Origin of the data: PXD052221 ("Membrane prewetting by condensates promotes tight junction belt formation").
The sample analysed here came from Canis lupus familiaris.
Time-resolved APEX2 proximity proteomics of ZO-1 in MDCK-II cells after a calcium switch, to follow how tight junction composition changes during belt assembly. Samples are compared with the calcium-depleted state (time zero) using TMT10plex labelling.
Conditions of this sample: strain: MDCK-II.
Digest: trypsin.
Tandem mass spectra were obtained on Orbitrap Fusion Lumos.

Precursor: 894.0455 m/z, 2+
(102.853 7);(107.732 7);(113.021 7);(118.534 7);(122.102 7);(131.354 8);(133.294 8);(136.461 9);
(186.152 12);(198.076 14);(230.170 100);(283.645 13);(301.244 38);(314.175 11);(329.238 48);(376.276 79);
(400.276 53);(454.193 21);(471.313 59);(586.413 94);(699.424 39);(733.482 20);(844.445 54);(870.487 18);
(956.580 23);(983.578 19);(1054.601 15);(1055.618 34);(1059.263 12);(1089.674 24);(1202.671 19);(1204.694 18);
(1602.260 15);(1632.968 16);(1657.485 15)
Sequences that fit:
1. [+229.1629]-VAAIDNGLAFPLK[+229.1629] - very high
PTMs: a TMT 6/10/11-plex tag on the N-terminus and a TMT 6/10/11-plex tag on K13
Chemical formula: C78[13C]8H141N17[15N]2O21
Monoisotopic mass: 1786.0759 Da
Precursor mass error: +0.3 ppm
Cleavages seen: 9 of 12
Observed mass: 1786.076 Da
Residues the ladder does not order: I4-D5, N6-G7, P11-L12
Marked peaks: 230.17 whole tag, 586.41 y3, 376.28 y1, 471.31 b3, 400.28 b2, 329.24 b1, 699.42 b5, 301.24 a1, 733.48 y4, 983.58 b8, 870.49 b7, 1054.60 b9